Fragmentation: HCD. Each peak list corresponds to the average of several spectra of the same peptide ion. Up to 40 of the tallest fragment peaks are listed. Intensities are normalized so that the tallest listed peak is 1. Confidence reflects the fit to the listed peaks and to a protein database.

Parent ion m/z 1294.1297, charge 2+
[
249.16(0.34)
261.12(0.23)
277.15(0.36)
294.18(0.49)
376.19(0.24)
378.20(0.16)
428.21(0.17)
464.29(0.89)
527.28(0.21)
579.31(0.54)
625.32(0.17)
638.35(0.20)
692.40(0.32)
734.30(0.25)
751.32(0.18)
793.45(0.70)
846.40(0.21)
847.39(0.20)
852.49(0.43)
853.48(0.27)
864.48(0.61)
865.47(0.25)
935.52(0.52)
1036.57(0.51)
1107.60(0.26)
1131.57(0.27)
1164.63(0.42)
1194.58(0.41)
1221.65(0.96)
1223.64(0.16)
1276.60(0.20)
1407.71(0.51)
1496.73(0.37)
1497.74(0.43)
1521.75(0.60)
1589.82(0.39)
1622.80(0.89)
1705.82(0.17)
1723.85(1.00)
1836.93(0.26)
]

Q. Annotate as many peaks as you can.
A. 294.18 = y2+ | 464.29 = y4+ | 579.31 = y5+ | 692.40 = y6+ | 793.45 = y7+ | 864.48 = y8+ | 935.52 = y9+ | 1036.57 = y10+ | 1107.60 = y11+ | 1164.63 = y12+ | 1221.65 = y13+ | 1407.71 = y15+ | 1521.75 = y16+ | 1622.80 = y17+ | 1723.85 = y18+ | 1836.93 = y19+ | 277.15 = b2+ | 378.20 = b3+ | 751.32 = b7+ | 734.30 = b7-NH3+ | 846.40 = b8-H2O+ | 847.39 = b8-NH3+ | 249.16 = a2+ | 865.47 = y8+ isotope

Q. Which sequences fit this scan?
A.
1. YLTSDGNLTTNDAGGATAATLDGLFK | 0.99

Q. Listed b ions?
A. b2, b3 and b7.

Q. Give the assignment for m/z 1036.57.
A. It is y10+ at m/z 1036.57: the last 10 residues (TAATLDGLFK), charge 1+.